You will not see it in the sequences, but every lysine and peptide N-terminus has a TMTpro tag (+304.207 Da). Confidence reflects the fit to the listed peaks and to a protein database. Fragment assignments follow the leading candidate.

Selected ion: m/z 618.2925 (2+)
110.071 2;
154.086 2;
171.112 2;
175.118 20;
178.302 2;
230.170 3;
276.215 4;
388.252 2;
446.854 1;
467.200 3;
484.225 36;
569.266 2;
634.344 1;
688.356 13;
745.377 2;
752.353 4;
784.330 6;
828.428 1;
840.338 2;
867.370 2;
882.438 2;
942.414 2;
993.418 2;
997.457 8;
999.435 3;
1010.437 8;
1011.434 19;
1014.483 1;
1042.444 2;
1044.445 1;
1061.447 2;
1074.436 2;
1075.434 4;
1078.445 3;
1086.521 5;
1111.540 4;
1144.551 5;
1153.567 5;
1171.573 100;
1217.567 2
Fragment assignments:
175.118  y1 +R
484.225  y4 +GHD
784.330  y7 +GQD
752.353  b4
467.200  y4-NH3
688.356  b4-CH4SO
745.377  b5-CH4SO
882.438  b6-CH4SO
997.457  b7-CH4SO
110.071  imm(H)
Assignment: M(+15.99)GQDGHDR
Confidence: strong
Alternative assignments: none close
PTMs: oxidation on M1 | Precursor error: +1.6 ppm | Explained intensity: 33% | Bonds covered: 3 of 7 | Source protein: Methylmalonyl-CoA mutase, mitochondrial (Mmut, P16332)

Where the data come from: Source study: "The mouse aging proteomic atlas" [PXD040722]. Sampled organism(s): Mus musculus. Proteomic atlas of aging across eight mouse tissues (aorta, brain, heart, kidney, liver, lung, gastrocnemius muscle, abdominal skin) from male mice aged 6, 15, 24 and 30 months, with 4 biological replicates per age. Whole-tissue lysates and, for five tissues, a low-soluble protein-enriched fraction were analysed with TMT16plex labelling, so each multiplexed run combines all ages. Conditions of this sample: strain: C57BL/6J; genotype: wild type; mixed in run: ages 6, 15, 24 and 30 months. Protein cleavage by trypsin. Which instrument? Orbitrap Fusion Lumos.